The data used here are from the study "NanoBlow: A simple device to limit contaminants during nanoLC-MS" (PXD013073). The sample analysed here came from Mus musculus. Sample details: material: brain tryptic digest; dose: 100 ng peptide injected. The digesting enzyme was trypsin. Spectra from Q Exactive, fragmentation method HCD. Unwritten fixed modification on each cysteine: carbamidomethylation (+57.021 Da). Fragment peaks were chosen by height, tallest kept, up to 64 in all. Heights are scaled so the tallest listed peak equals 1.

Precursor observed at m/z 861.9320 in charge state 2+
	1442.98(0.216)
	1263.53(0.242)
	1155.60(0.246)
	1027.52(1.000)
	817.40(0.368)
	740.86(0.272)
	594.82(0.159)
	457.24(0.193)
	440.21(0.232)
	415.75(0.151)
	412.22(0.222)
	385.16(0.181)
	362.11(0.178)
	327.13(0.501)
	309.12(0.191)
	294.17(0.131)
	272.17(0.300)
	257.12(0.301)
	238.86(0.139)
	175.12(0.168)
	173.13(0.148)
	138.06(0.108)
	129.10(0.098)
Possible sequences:
#1 (-17.03)-QQSLQQPLSQNQQGR: 90%
Modified residues: cyclisation to pyroglutamate on the N-terminus | Calculated mass: 1721.8445 Da | Order not shown by the fragments: Q1-S3, P7-L8, S9-G14
Explained peaks: 175.12 (y1), 817.40 (y7), 1027.52 (y9), 1155.60 (y10), 327.13 (b3), 440.21 (b4), 309.12 (b3-H2O), 412.22 (a4), 257.12 (int. QQ), 457.24 (int. QSLQ)